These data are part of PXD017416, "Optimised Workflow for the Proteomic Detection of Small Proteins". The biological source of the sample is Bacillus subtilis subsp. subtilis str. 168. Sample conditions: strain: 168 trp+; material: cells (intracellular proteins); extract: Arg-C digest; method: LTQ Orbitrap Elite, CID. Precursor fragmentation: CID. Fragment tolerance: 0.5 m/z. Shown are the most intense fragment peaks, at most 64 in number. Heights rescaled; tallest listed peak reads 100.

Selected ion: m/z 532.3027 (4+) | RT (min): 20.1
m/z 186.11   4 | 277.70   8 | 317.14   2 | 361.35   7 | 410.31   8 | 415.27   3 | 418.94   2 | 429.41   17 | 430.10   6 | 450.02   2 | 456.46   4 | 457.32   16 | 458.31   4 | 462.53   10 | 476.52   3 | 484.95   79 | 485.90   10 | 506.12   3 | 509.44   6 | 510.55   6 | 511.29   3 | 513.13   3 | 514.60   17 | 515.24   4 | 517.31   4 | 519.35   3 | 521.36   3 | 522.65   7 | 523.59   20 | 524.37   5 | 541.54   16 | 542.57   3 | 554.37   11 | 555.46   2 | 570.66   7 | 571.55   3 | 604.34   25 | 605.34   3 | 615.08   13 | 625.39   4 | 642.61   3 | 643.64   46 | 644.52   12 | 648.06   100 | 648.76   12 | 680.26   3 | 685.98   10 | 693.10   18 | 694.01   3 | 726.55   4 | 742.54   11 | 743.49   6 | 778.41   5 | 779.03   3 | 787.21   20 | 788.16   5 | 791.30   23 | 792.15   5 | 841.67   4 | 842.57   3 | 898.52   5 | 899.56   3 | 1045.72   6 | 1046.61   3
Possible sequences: {"ANMTKPVVGFIGGKTAPPGKR": 0.99}
Chemical formula: C95H160N28O25S
Error: -0.6 ppm
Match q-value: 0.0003
Source protein: Succinate--CoA ligase [ADP-forming] subunit alpha (sucD, P80865)
Protein's organism: Bacillus subtilis
Precursor neutral mass: 2125.182 Da
Order taken from the database: T4-K5, P6-V7, G12-K14, T15-A16, P18-R21
Assigned peaks:
m/z 186.11   4 (b2) | 277.70   8 (?) | 317.14   2 (b3) | 361.35   7 (?) | 410.31   8 (y12^3+) | 415.27   3 (?) | 418.94   2 (?) | 429.41   17 (y13^3+) | 430.10   6 (?) | 450.02   2 (?) | 456.46   4 (?) | 457.32   16 (y4) | 458.31   4 (y4 M+1) | 462.53   10 (y14^3+) | 476.52   3 (?) | 484.95   79 (y10^2+) | 485.90   10 (?) | 506.12   3 (?) | 509.44   6 (?) | 510.55   6 (?) | 511.29   3 (?) | 513.13   3 (?) | 514.60   17 (b10-H2O^2+) | 515.24   4 (?) | 517.31   4 (?) | 519.35   3 (?) | 521.36   3 (?) | 522.65   7 (?) | 523.59   20 (b10^2+) | 524.37   5 (?) | 541.54   16 (y11^2+) | 542.57   3 (?) | 554.37   11 (y5) | 555.46   2 (y5 M+1) | 570.66   7 (?) | 571.55   3 (?) | 604.34   25 (y18^3+) | 605.34   3 (?) | 615.08   13 (y12^2+) | 625.39   4 (?) | 642.61   3 (?) | 643.64   46 (y13^2+) | 644.52   12 (?) | 648.06   100 (y19^3+) | 648.76   12 (?) | 680.26   3 (?) | 685.98   10 (y20^3+) | 693.10   18 (y14^2+) | 694.01   3 (?) | 726.55   4 (y7) | 742.54   11 (b7 or y15^2+) | 743.49   6 (?) | 778.41   5 (?) | 779.03   3 (?) | 787.21   20 (b16^2+) | 788.16   5 (?) | 791.30   23 (y16^2+) | 792.15   5 (?) | 841.67   4 (b8) | 842.57   3 (?) | 898.52   5 (b9) | 899.56   3 (b9 M+1) | 1045.72   6 (b10) | 1046.61   3 (b10 M+1)